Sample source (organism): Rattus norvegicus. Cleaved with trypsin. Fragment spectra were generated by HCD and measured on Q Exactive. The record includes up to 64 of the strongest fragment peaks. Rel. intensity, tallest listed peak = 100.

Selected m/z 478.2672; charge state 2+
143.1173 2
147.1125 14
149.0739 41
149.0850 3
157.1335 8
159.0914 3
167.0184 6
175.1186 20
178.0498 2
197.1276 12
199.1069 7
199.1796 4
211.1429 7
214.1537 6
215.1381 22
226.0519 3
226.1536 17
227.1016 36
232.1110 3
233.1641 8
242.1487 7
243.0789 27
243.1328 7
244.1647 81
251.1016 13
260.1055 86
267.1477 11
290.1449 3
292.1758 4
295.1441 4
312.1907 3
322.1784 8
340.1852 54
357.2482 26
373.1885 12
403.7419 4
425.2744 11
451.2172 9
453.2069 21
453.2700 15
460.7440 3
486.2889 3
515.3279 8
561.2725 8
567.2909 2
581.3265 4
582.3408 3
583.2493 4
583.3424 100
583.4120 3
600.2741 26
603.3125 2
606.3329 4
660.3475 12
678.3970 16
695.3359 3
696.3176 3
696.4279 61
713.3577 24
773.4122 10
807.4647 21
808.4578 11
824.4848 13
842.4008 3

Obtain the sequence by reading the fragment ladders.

Precursor m/z 478.2672, charge 2+, neutral mass 954.520 Da.

The y-ion series, read from the C-terminus, with a start of 19.018 (water plus a proton):
y1 147.1125: +128.0947 = K
y2 244.1647: +97.0522 = P
y3 357.2482: +113.0835 = L/I
y4 486.2889: +129.0407 = E
y5 583.3424: +97.0535 = P
y6 696.4279: +113.0855 = L/I
y7 824.4848: +128.0569 = Q
Step from the last y ion to MH+: 131.04 = M

Take a proton (1.007) as the start and read the b series from the N-terminus:
b2 260.1055: +259.0982 = a gap (could be C + R, or M + Q, in either order)
b3 373.1885: +113.0830 = L/I

With a calculated mass of 954.521 Da, MQLPELPK is the matched peptide. The masses do not tell L from I, so that choice is not read from the ladders.

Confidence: near certain
Fragment ions: 147.1125: y1, 244.1647: y2, 357.2482: y3, 486.2889: y4, 583.3424: y5, 292.1758: y5 2+, 696.4279: y6, 824.4848: y7, 260.1055: b2, 373.1885: b3, 226.1536: y2-H2O, 807.4647: y7-NH3, 403.7419: y7-H2O 2+, 243.0789: b2-NH3, 695.3359: b6-NH3, 232.1110: a2, 199.1069: internal-PE-CO, 211.1429: internal-LP, 214.1537: internal-QL-CO, 215.1381: internal-EL-CO, 227.1016: internal-PE, 242.1487: internal-QL, 243.1328: internal-EL, 340.1852: internal-LPE, 453.2700: internal-LPEL